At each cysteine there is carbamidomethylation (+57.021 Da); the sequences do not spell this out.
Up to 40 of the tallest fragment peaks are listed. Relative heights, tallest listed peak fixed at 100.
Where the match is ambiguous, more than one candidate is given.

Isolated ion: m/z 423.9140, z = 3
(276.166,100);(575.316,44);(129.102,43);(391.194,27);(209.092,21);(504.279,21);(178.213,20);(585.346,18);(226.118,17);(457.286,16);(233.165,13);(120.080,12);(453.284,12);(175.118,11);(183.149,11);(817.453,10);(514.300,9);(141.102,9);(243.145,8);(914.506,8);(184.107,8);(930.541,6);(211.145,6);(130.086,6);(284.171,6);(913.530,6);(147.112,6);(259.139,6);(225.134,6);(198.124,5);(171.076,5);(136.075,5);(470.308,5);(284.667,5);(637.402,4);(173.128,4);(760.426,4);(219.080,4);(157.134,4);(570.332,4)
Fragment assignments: y1 +R at 175.118, y2 +T at 276.166, y3 +D at 391.194, y4 +L at 504.279, y5 +A at 575.316, y6 +K(+114.04) at 817.453, y7 +L at 930.541, y8 2+ +P at 514.300, b2 +NK at 243.145, b4 +PL at 453.284, y2-NH3 at 259.139, b2-H2O at 225.134, b2-NH3 at 226.118, int. PL-CO at 183.149, int. PL at 211.145, int. PLK(+114.04)AL at 637.402
Rank 1: NKPLK(+114.04)ALDTR
Confidence in the match: 99%
Calculated mass: 1268.7201 Da
Matched intensity: 56%
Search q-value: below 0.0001
Neutral mass: 1268.720 Da

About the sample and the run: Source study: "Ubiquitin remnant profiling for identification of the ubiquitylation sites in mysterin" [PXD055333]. Derived from Homo sapiens. Recorded for this sample: strain: HEK293T; material: cells; genotype: mysterin RING finger mutant (H4014N) overexpression; extract: K-ε-GG ubiquitin remnant peptide enrichment. The protease here was trypsin. Acquisition details: instrument Orbitrap Fusion Lumos, fragmentation HCD.